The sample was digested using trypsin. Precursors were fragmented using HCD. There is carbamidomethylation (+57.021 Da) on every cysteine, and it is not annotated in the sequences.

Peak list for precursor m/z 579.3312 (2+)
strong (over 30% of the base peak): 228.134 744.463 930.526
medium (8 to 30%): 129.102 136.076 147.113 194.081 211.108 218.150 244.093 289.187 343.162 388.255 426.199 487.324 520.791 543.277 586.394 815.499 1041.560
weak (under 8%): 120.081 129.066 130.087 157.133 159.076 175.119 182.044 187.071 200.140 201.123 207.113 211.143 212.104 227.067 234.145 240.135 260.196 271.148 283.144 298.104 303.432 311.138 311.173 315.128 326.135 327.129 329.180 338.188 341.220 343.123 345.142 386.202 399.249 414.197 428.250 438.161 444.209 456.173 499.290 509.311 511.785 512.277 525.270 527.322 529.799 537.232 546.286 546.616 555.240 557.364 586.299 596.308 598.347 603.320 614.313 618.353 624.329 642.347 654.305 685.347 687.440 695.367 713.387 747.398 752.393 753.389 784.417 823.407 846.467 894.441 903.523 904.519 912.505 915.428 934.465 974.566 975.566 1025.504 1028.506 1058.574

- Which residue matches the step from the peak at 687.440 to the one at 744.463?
  Between the peaks lies a gap of 57.023, matching glycine (G), for which the residue mass is 57.021.

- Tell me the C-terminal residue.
  K, that is, lysine.

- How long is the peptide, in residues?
  12 residues long.

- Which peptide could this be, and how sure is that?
  VQDAGTVVVAAK (confidence 0.99)

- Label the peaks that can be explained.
  129.07 (internal-AG) | 129.10 (y1-H2O+) | 130.09 (y1-NH3+) | 147.11 (y1+) | 159.08 (internal-GT) | 187.07 (internal-DA) | 200.14 (a2+) | 201.12 (y2-NH3+) | 211.11 (b2-NH3+) | 218.15 (y2+) | 228.13 (b2+) | 244.09 (internal-QD) | 289.19 (y3+) | 315.13 (internal-QDA) | 326.14 (b3-NH3+) | 329.18 (internal-AGTV) | 341.22 (internal-VVAA) | 343.16 (b3+) | 345.14 (internal-DAGT) | 386.20 (a4+) | 388.26 (y4+) | 399.25 (y9-H2O++) | 414.20 (b4+) | 487.32 (y5+) | 520.79 (y11-H2O++) | 529.80 (y11++) | 555.24 (b6-NH3+) | 586.39 (y6+) | 654.31 (b7-NH3+) | 687.44 (y7+) | 744.46 (y8+) | 752.39 (b8-H2O+) | 815.50 (y9+) | 930.53 (y10+) | 1041.56 (y11-NH3+)

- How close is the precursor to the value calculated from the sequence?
  m/z (calc) = 579.3299; error = +2.3 ppm.

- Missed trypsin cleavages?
  It has none.

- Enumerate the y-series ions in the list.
  y1, y2, y3, y4, y5, y6, y7, y8, y9, y10 and y11.